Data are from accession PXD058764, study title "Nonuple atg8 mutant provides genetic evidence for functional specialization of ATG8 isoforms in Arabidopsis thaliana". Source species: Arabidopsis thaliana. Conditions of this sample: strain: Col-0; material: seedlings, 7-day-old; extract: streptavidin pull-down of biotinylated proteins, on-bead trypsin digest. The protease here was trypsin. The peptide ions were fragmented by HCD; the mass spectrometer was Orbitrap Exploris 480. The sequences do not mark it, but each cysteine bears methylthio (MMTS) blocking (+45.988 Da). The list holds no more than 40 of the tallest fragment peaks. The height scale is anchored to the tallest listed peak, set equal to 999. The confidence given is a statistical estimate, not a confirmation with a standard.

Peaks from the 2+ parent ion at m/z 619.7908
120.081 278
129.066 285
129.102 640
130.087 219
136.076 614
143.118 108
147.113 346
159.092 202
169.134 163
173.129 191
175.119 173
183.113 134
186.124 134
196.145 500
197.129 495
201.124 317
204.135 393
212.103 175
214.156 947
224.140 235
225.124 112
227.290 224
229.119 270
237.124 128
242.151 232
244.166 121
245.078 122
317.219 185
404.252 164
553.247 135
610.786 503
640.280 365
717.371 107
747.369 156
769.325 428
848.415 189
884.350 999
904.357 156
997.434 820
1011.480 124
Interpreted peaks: 147.113 y1, 204.135 y2, 317.219 y3, 404.252 y4, 553.247 y5, 640.280 y6, 769.325 y7, 884.350 y8, 997.434 y9, 242.151 b2, 129.102 y1-H2O, 130.087 y1-NH3, 186.124 y2-H2O, 224.140 b2-H2O, 225.124 b2-NH3, 904.357 b8-H2O, 214.156 a2, 610.786 prec-H2O 2+, 173.129 int(SL-CO), 183.113 int(SL-H2O), 201.124 int(SL), 229.119 int(ID), 245.078 int(DE)
Call: QIIDESCSLGK
Assignment confidence: confident
Next best: n/a
Modifications: only the fixed ones
Molecular formula: C50H87N13O19S2
Monoisotopic mass: 1237.5683 Da
Error: -1.0 ppm
Intensity explained: 67%
Bond coverage: 9 of 10
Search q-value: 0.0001
Observed mass: 1237.567 Da
Order not shown by the fragments: Q1-I2